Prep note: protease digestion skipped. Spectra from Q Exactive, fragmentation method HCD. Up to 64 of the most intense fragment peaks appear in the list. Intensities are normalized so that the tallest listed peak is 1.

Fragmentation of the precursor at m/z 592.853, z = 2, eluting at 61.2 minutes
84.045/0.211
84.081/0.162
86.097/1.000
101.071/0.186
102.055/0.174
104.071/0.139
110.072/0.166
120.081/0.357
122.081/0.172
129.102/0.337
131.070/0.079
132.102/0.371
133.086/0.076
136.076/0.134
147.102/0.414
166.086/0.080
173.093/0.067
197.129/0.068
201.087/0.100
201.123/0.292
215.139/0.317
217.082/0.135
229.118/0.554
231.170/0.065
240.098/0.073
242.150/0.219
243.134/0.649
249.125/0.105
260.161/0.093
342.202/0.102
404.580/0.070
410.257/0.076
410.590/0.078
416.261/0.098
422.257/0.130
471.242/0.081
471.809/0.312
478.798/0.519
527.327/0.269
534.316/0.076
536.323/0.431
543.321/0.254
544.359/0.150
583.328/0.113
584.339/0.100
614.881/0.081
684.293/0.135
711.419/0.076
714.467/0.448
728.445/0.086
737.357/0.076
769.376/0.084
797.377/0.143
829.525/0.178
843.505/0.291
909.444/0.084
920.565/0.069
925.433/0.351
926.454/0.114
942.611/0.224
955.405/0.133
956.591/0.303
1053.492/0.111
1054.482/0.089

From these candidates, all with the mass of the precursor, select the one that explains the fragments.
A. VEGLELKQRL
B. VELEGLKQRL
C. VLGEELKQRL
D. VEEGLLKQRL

B = VELEGLKQRL. Matched b and y fragment ions: 7 for A, 12 for B, 4 for C and 7 for D.

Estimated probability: 98%
Identified fragments: 84.045 is immonium E-H2O, 84.081 is immonium K-NH3, 86.097 is immonium L/I, 101.071 is immonium Q, 102.055 is immonium E, 132.102 is y_1, 201.123 is a_2, 229.118 is b_2, 342.202 is b_3, 416.261 is y_3, 422.257 is y_7++, 471.242 is b_4, 478.798 is y_8++, 527.327 is y_4-NH3, 534.316 is y_9-H2O++, 543.321 is y_9++, 544.359 is y_4, 584.339 is precursor-NH3++, 714.467 is y_6, 843.505 is y_7, 956.591 is y_8